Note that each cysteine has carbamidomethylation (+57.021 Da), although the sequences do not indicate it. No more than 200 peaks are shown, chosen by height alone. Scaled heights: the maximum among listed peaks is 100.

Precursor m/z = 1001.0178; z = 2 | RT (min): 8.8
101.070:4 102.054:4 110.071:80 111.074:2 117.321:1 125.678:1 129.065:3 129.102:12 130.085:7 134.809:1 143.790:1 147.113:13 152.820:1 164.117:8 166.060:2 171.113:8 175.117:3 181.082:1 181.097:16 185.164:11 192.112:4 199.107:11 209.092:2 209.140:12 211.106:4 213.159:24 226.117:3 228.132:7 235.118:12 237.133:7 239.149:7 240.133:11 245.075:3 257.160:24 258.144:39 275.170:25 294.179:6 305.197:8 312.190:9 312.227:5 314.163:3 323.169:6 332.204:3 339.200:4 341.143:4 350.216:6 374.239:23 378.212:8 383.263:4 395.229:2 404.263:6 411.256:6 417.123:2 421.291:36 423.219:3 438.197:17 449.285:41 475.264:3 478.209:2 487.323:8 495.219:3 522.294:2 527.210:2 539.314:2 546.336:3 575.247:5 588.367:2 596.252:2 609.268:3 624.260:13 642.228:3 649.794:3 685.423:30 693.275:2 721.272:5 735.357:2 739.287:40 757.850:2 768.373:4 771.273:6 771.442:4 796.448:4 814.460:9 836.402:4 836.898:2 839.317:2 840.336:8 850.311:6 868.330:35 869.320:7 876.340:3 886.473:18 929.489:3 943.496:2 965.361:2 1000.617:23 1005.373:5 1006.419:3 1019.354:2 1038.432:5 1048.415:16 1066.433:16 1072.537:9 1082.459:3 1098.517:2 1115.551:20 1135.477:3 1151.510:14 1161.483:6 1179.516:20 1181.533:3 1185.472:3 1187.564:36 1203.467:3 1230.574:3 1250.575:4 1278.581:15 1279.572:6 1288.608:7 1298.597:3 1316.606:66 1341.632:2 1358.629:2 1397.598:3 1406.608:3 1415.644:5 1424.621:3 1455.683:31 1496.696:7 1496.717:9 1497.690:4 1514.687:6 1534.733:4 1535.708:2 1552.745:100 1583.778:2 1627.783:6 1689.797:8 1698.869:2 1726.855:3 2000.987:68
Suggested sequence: VLVHPPQDGEDEPTLVQK [0.99]
Modifications: none
Elemental formula: C88H141N23O30
Calculated mass: 2000.0215 Da
Precursor error: -0.2 ppm
Share of listed intensity explained: 66%
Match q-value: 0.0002
Order not shown by the fragments: V1-L2
Fragment ions:
101.07  immonium Q
102.05  immonium E
110.07  immonium H
111.07  immonium H iso1
129.10  y(1)-H2O
130.09  y(1)-NH3
147.11  y(1)
171.11  internal PT-CO
181.10  internal PT-H2O
185.16  a(2)
199.11  internal PT
209.14  internal VH-CO
213.16  b(2)
226.12  internal PQ
228.13  internal VQ
235.12  internal HP
237.13  internal VH
245.08  internal ED
257.16  y(2)-H2O
258.14  y(2)-NH3
275.17  y(2)
294.18  internal PTL-H2O
312.19  internal PTL
312.23  b(3)
323.17  internal PPQ
341.14  internal PQD
350.22  internal LVH
374.24  y(3)
411.26  internal PTLV
417.12  internal DGED
421.29  a(4)
438.20  internal PPQD
449.29  b(4)
487.32  y(4)
495.22  internal PPQDG
527.21  internal PQDGE
539.31  internal PTLVQ
546.34  b(5)
588.37  y(5)
624.26  internal PPQDGE
649.79  b(12)-H2O++
685.42  y(6)
757.85  b(14)++
771.44  b(7)
796.45  y(7)-H2O
814.46  y(7)
836.40  y(15)-H2O++
836.90  y(15)-H2O++ iso1
886.47  b(8)
929.49  y(8)
943.50  b(9)
1072.54  b(10)
1098.52  y(10)-NH3
1115.55  y(10)
1187.56  b(11)
1230.57  y(11)
1288.61  a(12)
1298.60  b(12)-H2O
1316.61  b(12)
1358.63  y(12)
1455.68  y(13)
1496.70  b(14)-H2O
1497.69  b(14)-H2O iso1
1534.73  y(14)-H2O
1535.71  y(14)-NH3
1552.75  y(14)
1627.78  b(15)
1689.80  y(15)
1698.87  a(16)
1726.86  b(16)

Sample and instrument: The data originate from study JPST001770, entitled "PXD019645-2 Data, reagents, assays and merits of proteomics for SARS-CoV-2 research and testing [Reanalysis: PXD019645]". Digestion of the proteins employed trypsin. Analysis was carried out on Orbitrap Fusion Lumos.